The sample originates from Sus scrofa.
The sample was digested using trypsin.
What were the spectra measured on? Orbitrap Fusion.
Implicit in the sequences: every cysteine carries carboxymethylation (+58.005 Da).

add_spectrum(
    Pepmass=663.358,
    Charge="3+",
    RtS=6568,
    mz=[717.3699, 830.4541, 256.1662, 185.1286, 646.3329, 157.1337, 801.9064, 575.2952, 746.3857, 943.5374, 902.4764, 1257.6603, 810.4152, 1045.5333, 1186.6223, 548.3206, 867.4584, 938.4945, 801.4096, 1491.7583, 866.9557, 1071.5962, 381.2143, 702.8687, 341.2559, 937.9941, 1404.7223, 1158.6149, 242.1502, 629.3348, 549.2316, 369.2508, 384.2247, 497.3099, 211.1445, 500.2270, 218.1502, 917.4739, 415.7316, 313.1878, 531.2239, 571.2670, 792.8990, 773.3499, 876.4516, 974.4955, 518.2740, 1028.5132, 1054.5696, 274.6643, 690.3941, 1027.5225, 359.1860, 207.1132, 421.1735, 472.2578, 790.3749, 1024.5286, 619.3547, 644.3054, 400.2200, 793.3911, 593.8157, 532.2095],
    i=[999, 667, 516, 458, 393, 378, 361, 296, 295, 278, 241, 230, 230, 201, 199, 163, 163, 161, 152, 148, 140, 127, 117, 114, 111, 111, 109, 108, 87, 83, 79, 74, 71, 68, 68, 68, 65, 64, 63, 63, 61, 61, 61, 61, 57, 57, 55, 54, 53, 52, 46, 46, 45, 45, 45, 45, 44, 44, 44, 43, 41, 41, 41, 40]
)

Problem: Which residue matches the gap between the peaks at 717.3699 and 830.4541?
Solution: Observed 113.0842, residue mass 113.0841, matched to leucine or isoleucine (L/I).

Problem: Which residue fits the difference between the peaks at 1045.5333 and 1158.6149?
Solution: The spacing of 113.0816 matches leucine or isoleucine (L/I), whose residue mass is 113.0841.

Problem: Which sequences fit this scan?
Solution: {"IAALQSFADQLIAAGHYAK": 0.99}

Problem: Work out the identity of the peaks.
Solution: a2 at 157.1337, b2 at 185.1286, y2 at 218.1502, internal LQ at 242.1502, b3 at 256.1662, internal ALQ at 313.1878, a4 at 341.2559, y7^2+ at 359.1860, b4 at 369.2508, y3 at 381.2143, internal AALQ at 384.2247, internal ALQS at 400.2200, y8^2+ at 415.7316, internal SFAD at 421.1735, b5 at 497.3099, y4 at 518.2740, y5 at 575.2952, y11^2+ at 593.8157, y12^2+ at 629.3348, y6 at 646.3329, y13^2+ at 702.8687, y7 at 717.3699, y14^2+ at 746.3857, y15-H2O^2+ at 801.4096, y15-NH3^2+ at 801.9064, y15^2+ at 810.4152, y8 at 830.4541, y16^2+ at 866.9557, y16^2+ M+1 at 867.4584, y17^2+ at 902.4764, b9 at 917.4739, y18^2+ at 937.9941, y18^2+ M+1 at 938.4945, y9 at 943.5374, b10-H2O at 1027.5225, b10-NH3 at 1028.5132, b10 at 1045.5333, y10-NH3 at 1054.5696, y10 at 1071.5962, b11 at 1158.6149, y11 at 1186.6223, y12 at 1257.6603, y13 at 1404.7223, y14 at 1491.7583

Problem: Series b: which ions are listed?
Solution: b2, b3, b4, b5, b9, b10 and b11.